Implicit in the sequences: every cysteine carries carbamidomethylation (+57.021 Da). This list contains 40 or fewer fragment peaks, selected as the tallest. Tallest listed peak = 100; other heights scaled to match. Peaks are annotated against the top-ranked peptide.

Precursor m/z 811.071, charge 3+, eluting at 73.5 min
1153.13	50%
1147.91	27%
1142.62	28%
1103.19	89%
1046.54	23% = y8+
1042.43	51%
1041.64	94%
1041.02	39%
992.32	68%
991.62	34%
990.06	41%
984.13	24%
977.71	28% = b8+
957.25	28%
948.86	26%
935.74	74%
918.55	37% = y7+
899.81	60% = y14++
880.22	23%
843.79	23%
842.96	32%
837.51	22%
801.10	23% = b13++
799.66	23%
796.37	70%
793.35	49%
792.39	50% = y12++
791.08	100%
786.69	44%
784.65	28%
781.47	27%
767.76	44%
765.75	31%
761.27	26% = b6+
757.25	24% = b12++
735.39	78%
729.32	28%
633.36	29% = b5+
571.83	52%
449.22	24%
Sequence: KVYELQSENMYKSDLEWLR (90%)
Formula: C109H167N27O34S
Explained intensity: 18%
Backbone bonds with an ion: 7 of 18
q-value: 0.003
Neutral mass: 2430.191 Da

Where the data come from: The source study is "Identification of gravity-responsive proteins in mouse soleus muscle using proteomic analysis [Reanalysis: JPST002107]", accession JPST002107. The material is from Mus musculus. Proteomic study of mouse soleus muscle under altered gravity (spaceflight, hypergravity and hindlimb unloading) to find gravity-responsive proteins linked to muscle and bone loss. Muscles from male C57BL/6J mice were analysed against matched controls, and soluble and insoluble protein fractions appear to have been measured separately. Enzyme used for proteolysis: trypsin. Fragmentation was carried out by CID, with LTQ Orbitrap Elite as the instrument. Expect fragment mass errors of up to 0.5 m/z.